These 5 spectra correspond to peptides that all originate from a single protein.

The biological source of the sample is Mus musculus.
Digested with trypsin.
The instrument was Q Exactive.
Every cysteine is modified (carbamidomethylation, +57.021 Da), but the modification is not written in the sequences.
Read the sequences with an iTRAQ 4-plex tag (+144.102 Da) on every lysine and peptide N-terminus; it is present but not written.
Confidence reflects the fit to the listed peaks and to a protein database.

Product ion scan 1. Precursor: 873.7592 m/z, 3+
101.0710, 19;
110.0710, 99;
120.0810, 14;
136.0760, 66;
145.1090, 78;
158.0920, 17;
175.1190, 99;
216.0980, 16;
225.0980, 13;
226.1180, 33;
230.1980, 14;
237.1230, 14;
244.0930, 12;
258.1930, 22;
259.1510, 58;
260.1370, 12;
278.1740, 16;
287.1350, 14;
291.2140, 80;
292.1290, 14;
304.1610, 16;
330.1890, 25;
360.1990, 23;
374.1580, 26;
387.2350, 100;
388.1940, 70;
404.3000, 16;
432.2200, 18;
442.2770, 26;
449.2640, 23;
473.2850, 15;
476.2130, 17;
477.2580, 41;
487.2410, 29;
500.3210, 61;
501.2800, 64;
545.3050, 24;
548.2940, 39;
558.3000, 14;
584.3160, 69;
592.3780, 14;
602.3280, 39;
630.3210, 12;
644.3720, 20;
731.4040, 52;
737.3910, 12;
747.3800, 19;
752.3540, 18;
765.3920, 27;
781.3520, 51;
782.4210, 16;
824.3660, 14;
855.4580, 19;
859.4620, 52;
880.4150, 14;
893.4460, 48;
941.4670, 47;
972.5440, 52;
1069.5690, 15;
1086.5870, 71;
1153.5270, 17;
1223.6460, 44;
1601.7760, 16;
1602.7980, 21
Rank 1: NELTYQMEQDHNLQSVLQER (confident, 99%)
Labelled peaks:
- immonium Q, 101.07
- immonium H, 110.07
- immonium Y, 136.08
- intact tag, 145.11
- y1-NH3, 158.09
- y1, 175.12
- int QS, 216.10
- int QD, 244.09
- b1, 259.15
- y2-NH3, 287.14
- int YQ, 292.13
- y2, 304.16
- a2, 360.20
- b2, 388.19
- y3, 432.22
- a3, 473.29
- b3, 501.28
- y4, 545.31
- b4-H2O, 584.32
- b4, 602.33
- y5, 644.37
- y6, 731.40
- a5, 737.39
- b5-H2O, 747.38
- b5, 765.39
- b12++, 824.37
- y7, 859.46
- b6, 893.45
- y8, 972.54
- y9-NH3, 1069.57
- y9, 1086.59
- b8, 1153.53
- y10, 1223.65

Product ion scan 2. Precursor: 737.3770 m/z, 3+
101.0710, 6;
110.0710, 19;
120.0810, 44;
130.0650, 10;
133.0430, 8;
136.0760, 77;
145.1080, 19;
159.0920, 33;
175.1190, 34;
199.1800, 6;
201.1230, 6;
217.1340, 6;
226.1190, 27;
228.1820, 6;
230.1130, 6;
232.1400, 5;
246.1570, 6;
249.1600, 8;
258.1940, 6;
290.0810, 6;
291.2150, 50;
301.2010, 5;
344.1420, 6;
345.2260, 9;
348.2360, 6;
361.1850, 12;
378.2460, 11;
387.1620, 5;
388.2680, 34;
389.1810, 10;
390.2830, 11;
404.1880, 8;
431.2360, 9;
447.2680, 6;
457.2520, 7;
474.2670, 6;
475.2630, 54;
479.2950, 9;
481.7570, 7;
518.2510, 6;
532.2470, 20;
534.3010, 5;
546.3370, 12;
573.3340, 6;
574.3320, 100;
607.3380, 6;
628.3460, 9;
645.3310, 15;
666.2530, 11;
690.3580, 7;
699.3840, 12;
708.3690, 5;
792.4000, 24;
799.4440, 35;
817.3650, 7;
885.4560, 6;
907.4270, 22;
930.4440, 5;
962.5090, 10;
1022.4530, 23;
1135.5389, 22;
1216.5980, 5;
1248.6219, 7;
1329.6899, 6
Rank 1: TTQVPQYILDDFIQNDR (confident, 99%)
Labelled peaks:
- immonium Q, 101.07
- immonium F, 120.08
- immonium Y, 136.08
- intact tag, 145.11
- y1, 175.12
- int PQ, 226.12
- int TQ, 230.11
- b1, 246.16
- y3-NH3, 387.16
- int PQY, 389.18
- y3, 404.19
- a3, 447.27
- b3-H2O, 457.25
- b3, 475.26
- y4, 532.25
- a4, 546.34
- b4, 574.33
- y5, 645.33
- y6, 792.40
- b6, 799.44
- y7, 907.43
- b7, 962.51
- y8, 1022.45
- y9, 1135.54
- y10, 1248.62

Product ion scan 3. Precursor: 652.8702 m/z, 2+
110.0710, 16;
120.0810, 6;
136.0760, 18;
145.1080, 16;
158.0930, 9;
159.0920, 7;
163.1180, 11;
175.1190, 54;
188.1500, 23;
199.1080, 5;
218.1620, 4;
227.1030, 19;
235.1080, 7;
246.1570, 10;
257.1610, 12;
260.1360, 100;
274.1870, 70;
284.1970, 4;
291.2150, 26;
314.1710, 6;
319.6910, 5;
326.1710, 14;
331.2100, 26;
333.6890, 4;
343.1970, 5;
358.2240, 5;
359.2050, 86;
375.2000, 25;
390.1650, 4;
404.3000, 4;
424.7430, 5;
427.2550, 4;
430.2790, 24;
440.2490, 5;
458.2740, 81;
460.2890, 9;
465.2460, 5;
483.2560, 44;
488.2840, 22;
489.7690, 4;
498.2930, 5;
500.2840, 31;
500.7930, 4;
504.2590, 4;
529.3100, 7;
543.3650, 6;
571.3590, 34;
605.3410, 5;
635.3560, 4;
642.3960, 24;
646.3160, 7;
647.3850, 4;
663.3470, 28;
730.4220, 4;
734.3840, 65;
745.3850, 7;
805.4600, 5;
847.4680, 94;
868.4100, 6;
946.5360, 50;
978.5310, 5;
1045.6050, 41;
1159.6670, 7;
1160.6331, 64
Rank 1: DVVLAYPEVR (confident, 99%)
Labelled peaks:
- immonium Y, 136.08
- intact tag, 145.11
- y1-NH3, 158.09
- y1, 175.12
- int PE-CO, 199.11
- int PE, 227.10
- int AY, 235.11
- y2-NH3, 257.16
- b1, 260.14
- y2, 274.19
- int VLA, 284.20
- int PEV, 326.17
- a2, 331.21
- b2, 359.21
- int YPE, 390.17
- a3, 430.28
- b3, 458.27
- y4-NH3, 483.26
- y4, 500.28
- a4, 543.37
- b4, 571.36
- b5, 642.40
- y5-NH3, 646.32
- y5, 663.35
- y6, 734.38
- b6, 805.46
- y7, 847.47
- y8, 946.54
- y9, 1045.61

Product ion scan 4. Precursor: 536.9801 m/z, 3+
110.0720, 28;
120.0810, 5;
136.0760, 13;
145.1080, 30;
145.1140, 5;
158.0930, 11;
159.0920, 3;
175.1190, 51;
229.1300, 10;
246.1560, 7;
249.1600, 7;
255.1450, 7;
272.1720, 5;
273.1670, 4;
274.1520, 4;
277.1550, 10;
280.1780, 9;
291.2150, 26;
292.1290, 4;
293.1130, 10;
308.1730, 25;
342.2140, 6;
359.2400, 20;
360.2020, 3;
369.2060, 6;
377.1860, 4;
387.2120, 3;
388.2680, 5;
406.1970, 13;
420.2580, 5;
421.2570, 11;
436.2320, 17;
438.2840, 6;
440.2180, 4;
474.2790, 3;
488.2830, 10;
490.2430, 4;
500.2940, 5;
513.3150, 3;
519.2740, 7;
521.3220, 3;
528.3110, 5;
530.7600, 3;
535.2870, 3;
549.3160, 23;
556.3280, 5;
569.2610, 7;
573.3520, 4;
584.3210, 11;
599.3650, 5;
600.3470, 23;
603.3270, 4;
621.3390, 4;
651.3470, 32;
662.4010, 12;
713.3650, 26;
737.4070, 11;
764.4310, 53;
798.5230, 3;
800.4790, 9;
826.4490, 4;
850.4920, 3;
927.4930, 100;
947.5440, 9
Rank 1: YQILPLHSQIPR (confident, 99%)
Labelled peaks:
- immonium H, 110.07
- immonium Y, 136.08
- intact tag, 145.11
- y1-NH3, 158.09
- y1, 175.12
- y2-NH3, 255.15
- y2, 272.17
- a1, 280.18
- b1, 308.17
- y6-H2O++, 360.20
- y6++, 369.21
- b2, 436.23
- y8++, 474.28
- y4, 513.32
- a3, 521.32
- b3, 549.32
- y5, 600.35
- b4, 662.40
- y6, 737.41
- y7, 850.49
- y8, 947.54

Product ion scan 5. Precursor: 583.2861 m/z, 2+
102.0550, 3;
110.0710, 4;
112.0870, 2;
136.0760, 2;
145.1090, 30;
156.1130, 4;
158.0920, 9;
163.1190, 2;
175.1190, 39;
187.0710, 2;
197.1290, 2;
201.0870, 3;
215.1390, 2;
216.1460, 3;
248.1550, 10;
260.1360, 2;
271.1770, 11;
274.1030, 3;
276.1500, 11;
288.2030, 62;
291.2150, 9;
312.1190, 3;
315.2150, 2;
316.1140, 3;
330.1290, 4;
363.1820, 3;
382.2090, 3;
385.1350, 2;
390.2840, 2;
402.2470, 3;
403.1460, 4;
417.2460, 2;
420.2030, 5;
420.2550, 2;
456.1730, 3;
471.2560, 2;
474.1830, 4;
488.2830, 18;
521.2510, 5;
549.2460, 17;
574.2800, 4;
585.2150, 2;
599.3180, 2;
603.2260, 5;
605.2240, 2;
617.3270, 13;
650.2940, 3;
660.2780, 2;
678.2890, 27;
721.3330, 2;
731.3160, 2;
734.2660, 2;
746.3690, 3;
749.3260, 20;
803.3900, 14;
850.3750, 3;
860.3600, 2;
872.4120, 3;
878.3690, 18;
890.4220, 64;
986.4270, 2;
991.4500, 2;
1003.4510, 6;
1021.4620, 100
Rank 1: MSGEEAEIR (confident, 99%)
Labelled peaks:
- immonium E, 102.06
- immonium R-NH3, 112.09
- intact tag, 145.11
- y1-NH3, 158.09
- y1, 175.12
- int GE, 187.07
- int EA, 201.09
- a1, 248.16
- y2-NH3, 271.18
- int SGE, 274.10
- b1, 276.15
- y2, 288.20
- int EEA-H2O, 312.12
- int GEE, 316.11
- int EEA, 330.13
- b2, 363.18
- int SGEE, 403.15
- y3, 417.25
- b3, 420.20
- y4-NH3, 471.26
- y4, 488.28
- a4, 521.25
- b4, 549.25
- precursor-H2O++, 574.28
- y5-H2O, 599.32
- y5, 617.33
- a5, 650.29
- b5-H2O, 660.28
- b5, 678.29
- a6, 721.33
- b6-H2O, 731.32
- y6, 746.37
- b6, 749.33
- y7, 803.39
- a7, 850.38
- b7-H2O, 860.36
- y8-H2O, 872.41
- b7, 878.37
- y8, 890.42
- b8, 991.45

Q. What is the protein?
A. ATP-dependent RNA helicase A (Dhx9, O70133).

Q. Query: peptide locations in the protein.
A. NELTYQMEQDHNLQSVLQER (368-387), TTQVPQYILDDFIQNDR (420-436), DVVLAYPEVR (531-540), YQILPLHSQIPR (683-694), MSGEEAEIR (932-940).

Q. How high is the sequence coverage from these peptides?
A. They cover 68 of 1380 residues (5%).